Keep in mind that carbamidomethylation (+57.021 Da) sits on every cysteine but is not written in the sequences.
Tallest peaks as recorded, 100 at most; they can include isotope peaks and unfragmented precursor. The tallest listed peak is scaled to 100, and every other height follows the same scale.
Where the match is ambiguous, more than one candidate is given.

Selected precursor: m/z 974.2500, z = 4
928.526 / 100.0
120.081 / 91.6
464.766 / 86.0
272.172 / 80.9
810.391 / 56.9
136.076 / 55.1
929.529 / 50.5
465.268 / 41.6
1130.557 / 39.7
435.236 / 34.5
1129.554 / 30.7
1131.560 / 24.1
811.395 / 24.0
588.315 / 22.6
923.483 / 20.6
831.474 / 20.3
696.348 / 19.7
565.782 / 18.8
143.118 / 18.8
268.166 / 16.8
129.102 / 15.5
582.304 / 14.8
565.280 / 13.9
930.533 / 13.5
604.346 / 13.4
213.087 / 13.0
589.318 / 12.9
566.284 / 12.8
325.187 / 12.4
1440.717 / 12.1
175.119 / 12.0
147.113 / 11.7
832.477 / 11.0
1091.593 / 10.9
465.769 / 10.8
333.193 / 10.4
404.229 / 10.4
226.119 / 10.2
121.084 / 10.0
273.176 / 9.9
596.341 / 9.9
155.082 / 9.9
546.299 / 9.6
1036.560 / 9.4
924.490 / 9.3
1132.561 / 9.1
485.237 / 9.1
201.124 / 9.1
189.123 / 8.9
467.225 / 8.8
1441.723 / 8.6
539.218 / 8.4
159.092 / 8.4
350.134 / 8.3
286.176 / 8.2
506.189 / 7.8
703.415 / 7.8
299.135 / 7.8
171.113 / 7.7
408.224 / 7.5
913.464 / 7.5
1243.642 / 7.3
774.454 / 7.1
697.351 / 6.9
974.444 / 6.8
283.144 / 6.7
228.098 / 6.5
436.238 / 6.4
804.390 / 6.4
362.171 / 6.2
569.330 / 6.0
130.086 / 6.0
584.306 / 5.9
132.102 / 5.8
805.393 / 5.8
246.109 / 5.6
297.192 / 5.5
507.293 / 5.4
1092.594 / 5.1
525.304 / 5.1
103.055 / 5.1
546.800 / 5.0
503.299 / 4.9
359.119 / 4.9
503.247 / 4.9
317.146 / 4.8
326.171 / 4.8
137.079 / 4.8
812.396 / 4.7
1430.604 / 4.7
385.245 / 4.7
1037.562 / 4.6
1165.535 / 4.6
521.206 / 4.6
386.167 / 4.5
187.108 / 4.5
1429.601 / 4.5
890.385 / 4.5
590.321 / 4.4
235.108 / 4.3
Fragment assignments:
mz,ion
147.11,y1 +K
333.19,y2 +W
404.23,y3 +A
503.30,y4 +V
604.35,y5 +T
703.42,y6 +V
774.45,y7 +A
831.47,y8 +G
928.53,y9 +P
464.77,y9++
1091.59,y10 +Y
546.30,y10++
1440.72,y13 +SDF
1129.55,b10
129.10,y1-H2O
130.09,y1-NH3
226.12,int PGA
268.17,int ATL-H2O
286.18,int ATL
325.19,int PGAV
350.13,int SDF
385.25,int ATLV
525.30,int PGAVTV
120.08,imm. F
136.08,imm. Y
159.09,imm. W
121.08,imm. F isotope
137.08,imm. Y isotope
465.27,y9++ isotope
465.77,y9++ 2nd isotope
546.80,y10++ isotope
832.48,y8 isotope
929.53,y9 isotope
930.53,y9 2nd isotope
1092.59,y10 isotope
1130.56,b10 isotope
1131.56,b10 2nd isotope
1132.56,b10 3rd isotope
1441.72,y13 isotope
Candidates:
1. (+42.01)-VTLFPPSSEELQANKATLVCLISDFYPGAVTVAWK [0.90]
Modifications: acetylation on the N-terminus; Elemental formula: C180H277N41O53S; Precursor error: -6.5 ppm; Observed mass: 3892.971 Da

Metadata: Organism(s): Homo sapiens. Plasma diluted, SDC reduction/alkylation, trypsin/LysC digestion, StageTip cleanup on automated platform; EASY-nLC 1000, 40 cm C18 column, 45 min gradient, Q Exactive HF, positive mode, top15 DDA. The sample: material: blood plasma; clinical group: obesity; extract: undepleted plasma digest. Fragmentation technique: HCD.